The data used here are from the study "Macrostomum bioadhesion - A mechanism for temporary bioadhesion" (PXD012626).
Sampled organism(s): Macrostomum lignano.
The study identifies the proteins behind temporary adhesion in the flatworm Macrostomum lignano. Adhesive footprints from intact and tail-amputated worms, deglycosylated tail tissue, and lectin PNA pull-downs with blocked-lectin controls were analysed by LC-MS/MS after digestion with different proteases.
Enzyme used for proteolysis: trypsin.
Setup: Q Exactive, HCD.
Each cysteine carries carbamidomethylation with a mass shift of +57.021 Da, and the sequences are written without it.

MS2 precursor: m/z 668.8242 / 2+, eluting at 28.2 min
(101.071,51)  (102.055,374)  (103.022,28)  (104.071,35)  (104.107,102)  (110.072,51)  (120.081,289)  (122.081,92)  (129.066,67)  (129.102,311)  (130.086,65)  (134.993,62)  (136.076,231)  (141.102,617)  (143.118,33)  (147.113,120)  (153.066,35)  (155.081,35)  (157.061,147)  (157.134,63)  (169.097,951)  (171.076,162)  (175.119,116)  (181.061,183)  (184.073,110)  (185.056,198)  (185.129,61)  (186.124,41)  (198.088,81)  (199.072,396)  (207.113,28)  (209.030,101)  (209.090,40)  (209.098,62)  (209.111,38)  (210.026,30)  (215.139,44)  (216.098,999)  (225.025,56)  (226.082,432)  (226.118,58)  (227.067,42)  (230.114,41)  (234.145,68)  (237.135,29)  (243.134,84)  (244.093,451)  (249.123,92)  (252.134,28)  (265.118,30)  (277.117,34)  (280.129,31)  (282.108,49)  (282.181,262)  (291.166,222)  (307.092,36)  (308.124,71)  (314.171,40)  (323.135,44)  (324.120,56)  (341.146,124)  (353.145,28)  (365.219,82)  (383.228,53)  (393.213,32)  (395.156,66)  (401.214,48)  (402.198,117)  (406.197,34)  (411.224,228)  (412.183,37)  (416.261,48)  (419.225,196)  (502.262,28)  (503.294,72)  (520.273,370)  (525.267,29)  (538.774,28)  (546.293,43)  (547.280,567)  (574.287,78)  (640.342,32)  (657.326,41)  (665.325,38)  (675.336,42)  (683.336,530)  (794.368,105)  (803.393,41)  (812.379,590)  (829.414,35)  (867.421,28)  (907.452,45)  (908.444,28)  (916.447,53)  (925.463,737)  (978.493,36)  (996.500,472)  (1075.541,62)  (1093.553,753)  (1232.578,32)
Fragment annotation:
147.113  y1 +K
234.145  y2 +S
291.166  y3 +G
419.225  y4 +Q
520.273  y5 +T
683.336  y6 +Y
812.379  y7 +E
925.463  y8 +L
996.500  y9 +A
1093.553  y10 +P
547.280  y10^2
244.093  b2 +NE
341.146  b3 +P
412.183  b4 +A
525.267  b5 +L
129.102  y1-H2O
130.086  y1-NH3
401.214  y4-H2O
402.198  y4-NH3
502.262  y5-H2O
665.325  y6-H2O
794.368  y7-H2O
907.452  y8-H2O
908.444  y8-NH3
978.493  y9-H2O
1075.541  y10-H2O
226.082  b2-H2O
227.067  b2-NH3
323.135  b3-H2O
324.120  b3-NH3
395.156  b4-NH3
216.098  a2
141.102  PA-CO internal
157.134  AL-CO internal
169.097  PA internal
185.129  AL internal
215.139  LE-CO internal
230.114  TQ internal
243.134  LE internal
265.118  YT internal
282.181  PAL internal
314.171  ALE internal
406.197  LEY internal
411.224  EPAL internal
574.287  PALEY internal
675.336  PALEYT internal
101.071  imm(Q)
102.055  imm(E)
136.076  imm(Y)
Ranking:
1. NEPALEYTQGSK (0.99)
Chemical formula: C57H89N15O22 | Calculated mass: 1335.6307 Da | Error: +2.4 ppm | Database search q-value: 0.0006 | Residues whose order the peaks leave open: N1-E2